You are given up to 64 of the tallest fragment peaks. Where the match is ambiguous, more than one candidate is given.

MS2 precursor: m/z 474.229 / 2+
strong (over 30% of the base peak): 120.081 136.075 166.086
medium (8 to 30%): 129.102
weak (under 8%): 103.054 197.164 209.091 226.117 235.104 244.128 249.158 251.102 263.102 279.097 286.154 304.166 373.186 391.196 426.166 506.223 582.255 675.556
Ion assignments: 166.086 -> y1; 244.128 -> b2; 391.196 -> b3; 506.223 -> b4; 226.117 -> b2-H2O; 373.186 -> b3-H2O; 251.102 -> internal DY-CO; 263.102 -> internal FD; 279.097 -> internal DY; 426.166 -> internal FDY; 120.081 -> imm F; 136.075 -> imm Y
Interpretation: DKFDYLF
Est. probability: 90%
Alternatives: none in contention
Mods: none | Chemical formula: C47H62N8O13 | Monoisotopic mass: 946.4436 Da | Cleavages seen: 4 of 6 | Protein match: NACHT, LRR and PYD domains-containing protein 3 (Nlrp3, Q8R4B8) | Protein positions: 247-253 | Organism: Mus musculus

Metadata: The sample is from Mus musculus. Proteins were proteolysed with trypsin. Mass spectrometer: Q Exactive HF. Fragmentation method: HCD.